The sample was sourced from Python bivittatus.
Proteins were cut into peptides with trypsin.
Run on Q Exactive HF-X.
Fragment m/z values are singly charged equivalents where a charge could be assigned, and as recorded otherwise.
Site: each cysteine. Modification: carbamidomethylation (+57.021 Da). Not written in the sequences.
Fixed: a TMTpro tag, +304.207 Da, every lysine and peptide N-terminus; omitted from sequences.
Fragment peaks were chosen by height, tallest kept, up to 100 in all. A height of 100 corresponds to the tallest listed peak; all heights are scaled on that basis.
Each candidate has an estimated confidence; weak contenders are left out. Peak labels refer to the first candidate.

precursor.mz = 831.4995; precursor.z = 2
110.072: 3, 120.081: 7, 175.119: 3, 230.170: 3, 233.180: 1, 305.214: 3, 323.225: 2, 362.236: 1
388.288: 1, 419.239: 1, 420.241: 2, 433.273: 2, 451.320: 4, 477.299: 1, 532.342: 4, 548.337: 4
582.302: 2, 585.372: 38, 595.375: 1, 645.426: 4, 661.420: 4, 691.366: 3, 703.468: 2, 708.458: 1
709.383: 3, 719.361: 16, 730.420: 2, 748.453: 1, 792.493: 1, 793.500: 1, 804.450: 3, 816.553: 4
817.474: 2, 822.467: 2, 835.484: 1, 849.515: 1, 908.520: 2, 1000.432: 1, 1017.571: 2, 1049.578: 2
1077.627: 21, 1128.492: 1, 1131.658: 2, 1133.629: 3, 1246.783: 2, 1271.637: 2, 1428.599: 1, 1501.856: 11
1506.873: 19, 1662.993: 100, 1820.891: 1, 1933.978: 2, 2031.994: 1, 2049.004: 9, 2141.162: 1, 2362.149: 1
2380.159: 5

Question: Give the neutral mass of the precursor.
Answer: Mass (neutral) 1660.984 Da, computed as (m/z − 1.00728) × 2.

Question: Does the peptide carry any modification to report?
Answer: None to report.

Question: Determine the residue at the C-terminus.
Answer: Arginine [R].

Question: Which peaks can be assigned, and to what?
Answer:
175.119  y_1
585.372  y_5
1017.571  y_9
362.236  b_1
433.273  b_2
532.342  b_3
645.426  b_4
792.493  b_5
849.515  b_6
1077.627  b_8
120.081  immonium F
305.214  whole tag

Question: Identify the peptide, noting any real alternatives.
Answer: GAVLFGLDPTIVR
Estimated confidence: 0.99

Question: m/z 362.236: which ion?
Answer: Assignment for m/z 362.236: b_1, i.e. the first residue (G), charge 1+.